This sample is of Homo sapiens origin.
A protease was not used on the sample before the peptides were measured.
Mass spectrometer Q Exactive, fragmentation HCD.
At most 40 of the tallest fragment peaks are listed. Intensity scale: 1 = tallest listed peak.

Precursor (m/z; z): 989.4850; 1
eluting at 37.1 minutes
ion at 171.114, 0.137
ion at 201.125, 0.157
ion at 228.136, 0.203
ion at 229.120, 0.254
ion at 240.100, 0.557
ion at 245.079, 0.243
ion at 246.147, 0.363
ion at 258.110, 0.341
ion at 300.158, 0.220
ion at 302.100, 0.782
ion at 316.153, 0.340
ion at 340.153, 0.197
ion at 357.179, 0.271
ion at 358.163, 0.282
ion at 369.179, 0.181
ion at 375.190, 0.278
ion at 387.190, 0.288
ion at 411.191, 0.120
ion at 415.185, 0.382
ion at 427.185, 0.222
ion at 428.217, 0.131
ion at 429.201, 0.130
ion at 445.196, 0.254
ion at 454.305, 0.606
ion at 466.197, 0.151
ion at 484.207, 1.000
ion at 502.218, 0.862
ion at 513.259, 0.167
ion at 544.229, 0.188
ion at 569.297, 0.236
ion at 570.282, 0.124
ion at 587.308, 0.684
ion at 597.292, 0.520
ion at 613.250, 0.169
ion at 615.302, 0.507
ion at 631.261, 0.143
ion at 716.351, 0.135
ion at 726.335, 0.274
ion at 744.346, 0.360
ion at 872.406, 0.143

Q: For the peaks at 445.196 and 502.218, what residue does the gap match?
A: A residue mass of 57.021, that of glycine (G), matches the observed gap of 57.022.

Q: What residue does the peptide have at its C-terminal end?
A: It is valine (V).

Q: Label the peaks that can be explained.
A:
int GI 171.114
b2 201.125
y2-H2O 228.136
int LD 229.120
int EQ-H2O 240.100
int DE 245.079
y2 246.147
int EQ 258.110
int EGI 300.158
int DEG 302.100
b3 316.153
int LDE-H2O 340.153
y3-H2O 357.179
int LDE 358.163
y3 375.190
int LDEG 415.185
b4-H2O 427.185
int GIEQ 428.217
int EGIE 429.201
b4 445.196
b5-H2O 484.207
b5 502.218
a6 587.308
b6-H2O 597.292
b6 615.302
a7 716.351
b7-H2O 726.335
b7 744.346
b8 872.406

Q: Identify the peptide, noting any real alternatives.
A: {"SLDEGIEQV": "near certain"}

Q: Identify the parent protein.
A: MIT domain-containing protein 1 (MITD1, Q8WV92), residues 156 to 164.